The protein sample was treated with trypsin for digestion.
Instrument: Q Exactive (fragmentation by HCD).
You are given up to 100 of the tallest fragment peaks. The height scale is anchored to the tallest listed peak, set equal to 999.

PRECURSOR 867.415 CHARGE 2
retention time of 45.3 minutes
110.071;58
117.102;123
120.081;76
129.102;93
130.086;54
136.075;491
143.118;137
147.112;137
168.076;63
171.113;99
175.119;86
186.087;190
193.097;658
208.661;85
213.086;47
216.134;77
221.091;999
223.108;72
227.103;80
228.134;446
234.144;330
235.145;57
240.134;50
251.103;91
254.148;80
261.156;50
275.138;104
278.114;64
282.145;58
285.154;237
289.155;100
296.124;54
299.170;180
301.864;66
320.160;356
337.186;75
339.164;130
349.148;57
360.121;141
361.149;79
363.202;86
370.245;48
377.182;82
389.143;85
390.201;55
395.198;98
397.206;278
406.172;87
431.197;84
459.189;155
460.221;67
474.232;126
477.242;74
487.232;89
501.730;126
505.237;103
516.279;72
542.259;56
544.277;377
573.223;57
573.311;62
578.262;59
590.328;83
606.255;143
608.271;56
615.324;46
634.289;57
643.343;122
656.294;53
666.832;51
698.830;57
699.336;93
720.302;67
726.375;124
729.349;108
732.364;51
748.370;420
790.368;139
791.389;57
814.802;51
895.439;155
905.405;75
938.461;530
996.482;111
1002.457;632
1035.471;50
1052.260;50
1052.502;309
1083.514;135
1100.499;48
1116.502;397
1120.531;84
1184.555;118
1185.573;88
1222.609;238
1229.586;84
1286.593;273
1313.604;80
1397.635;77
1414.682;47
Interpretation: GYVQGINPDM(+15.99)VFYSK 99%
Chemical formula: C79H116N18O24S | Calculated monoisotopic mass: 1732.8131 Da | Intensity explained: 69% | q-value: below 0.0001
Ions assigned:
b2 221.091
a2 193.097
y8 1002.457
y8-CH4SO 938.461
imm Y 136.075
internal VQ 228.134
y13-H2O^2 748.370
y9 1116.502
y4 544.277
b3 320.160
y2 234.144
y9-CH4SO 1052.502
y3 397.206
y11 1286.593
y11-CH4SO 1222.609
internal VQG 285.154
internal QG 186.087
internal QGI 299.170
internal PDM(+15.99)V 459.189
internal PDM(+15.99)VF 606.255
internal PDM(+15.99) 360.121
y1 147.112
internal GI-CO 143.118
y8^2 501.730
y5 643.343
b5 505.237
internal GI 171.113
y12-H2O^2 isotope 699.336
y1-H2O 129.102
internal YS 251.103
b5-H2O 487.232
b4-NH3 431.197
y10 1229.586
y12-NH3 1397.635
y2-H2O 216.134
imm F 120.081
y7 905.405
a5 477.242
internal YS-CO 223.108
y12-H2O^2 698.830
y1-NH3 130.086
b7 732.364
internal PD 213.086